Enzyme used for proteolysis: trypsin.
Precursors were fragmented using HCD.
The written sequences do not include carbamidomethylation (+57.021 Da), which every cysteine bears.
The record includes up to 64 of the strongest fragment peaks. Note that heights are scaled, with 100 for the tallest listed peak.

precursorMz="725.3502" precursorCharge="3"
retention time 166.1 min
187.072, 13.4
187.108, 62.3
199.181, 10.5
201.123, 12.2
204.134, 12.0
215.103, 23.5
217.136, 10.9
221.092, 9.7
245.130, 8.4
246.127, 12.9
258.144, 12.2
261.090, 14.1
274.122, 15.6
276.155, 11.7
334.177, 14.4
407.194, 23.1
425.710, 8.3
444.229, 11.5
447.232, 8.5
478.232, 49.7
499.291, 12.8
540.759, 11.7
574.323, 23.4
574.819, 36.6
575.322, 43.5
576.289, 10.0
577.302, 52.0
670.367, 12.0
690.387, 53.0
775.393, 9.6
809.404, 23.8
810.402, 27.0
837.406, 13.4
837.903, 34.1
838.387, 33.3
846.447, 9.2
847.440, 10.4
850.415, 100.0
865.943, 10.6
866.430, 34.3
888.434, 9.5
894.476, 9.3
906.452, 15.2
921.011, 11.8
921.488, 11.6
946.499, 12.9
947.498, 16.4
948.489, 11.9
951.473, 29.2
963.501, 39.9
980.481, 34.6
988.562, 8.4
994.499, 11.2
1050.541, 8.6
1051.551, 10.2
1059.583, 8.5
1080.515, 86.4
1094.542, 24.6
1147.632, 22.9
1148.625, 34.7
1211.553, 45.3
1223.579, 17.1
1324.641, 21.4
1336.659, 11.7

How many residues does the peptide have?
Peptide length = 18 residues.

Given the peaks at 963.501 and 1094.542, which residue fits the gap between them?
The separation is 131.041, consistent with methionine (M) at residue mass 131.040.

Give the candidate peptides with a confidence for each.
DVMQNHLLQ(deam)MLCLVAMEK
Match probability: 99%

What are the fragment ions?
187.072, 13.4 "none"
187.108, 62.3 "a2"
199.181, 10.5 "none"
201.123, 12.2 "none"
204.134, 12.0 "none"
215.103, 23.5 "b2"
217.136, 10.9 "internal-ML-CO"
221.092, 9.7 "none"
245.130, 8.4 "internal-ML"
246.127, 12.9 "internal-LC-CO"
258.144, 12.2 "y2-H2O"
261.090, 14.1 "internal-Q(deam)M"
274.122, 15.6 "internal-LC"
276.155, 11.7 "y2"
334.177, 14.4 "none"
407.194, 23.1 "y3"
425.710, 8.3 "y7²⁺"
444.229, 11.5 "internal-CLVA"
447.232, 8.5 "none"
478.232, 49.7 "y4"
499.291, 12.8 "none"
540.759, 11.7 "b9²⁺"
574.323, 23.4 "none"
574.819, 36.6 "none"
575.322, 43.5 "none"
576.289, 10.0 "none"
577.302, 52.0 "y5"
670.367, 12.0 "none"
690.387, 53.0 "y6"
775.393, 9.6 "none"
809.404, 23.8 "none"
810.402, 27.0 "none"
837.406, 13.4 "none"
837.903, 34.1 "none"
838.387, 33.3 "b7"
846.447, 9.2 "none"
847.440, 10.4 "none"
850.415, 100.0 "y7"
865.943, 10.6 "none"
866.430, 34.3 "none"
888.434, 9.5 "none"
894.476, 9.3 "none"
906.452, 15.2 "y15-NH3²⁺"
921.011, 11.8 "none"
921.488, 11.6 "none"
946.499, 12.9 "none"
947.498, 16.4 "none"
948.489, 11.9 "none"
951.473, 29.2 "b8"
963.501, 39.9 "y8"
980.481, 34.6 "y16²⁺"
988.562, 8.4 "none"
994.499, 11.2 "none"
1050.541, 8.6 "none"
1051.551, 10.2 "none"
1059.583, 8.5 "none"
1080.515, 86.4 "b9"
1094.542, 24.6 "y9"
1147.632, 22.9 "none"
1148.625, 34.7 "none"
1211.553, 45.3 "b10"
1223.579, 17.1 "y10"
1324.641, 21.4 "b11"
1336.659, 11.7 "y11"

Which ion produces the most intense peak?
Identity of m/z 850.415: y7 - the last 7 residues (CLVAMEK), charge 1+.

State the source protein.
Glucose-6-phosphate 1-dehydrogenase (G6PD, P11413), residues 258 to 275.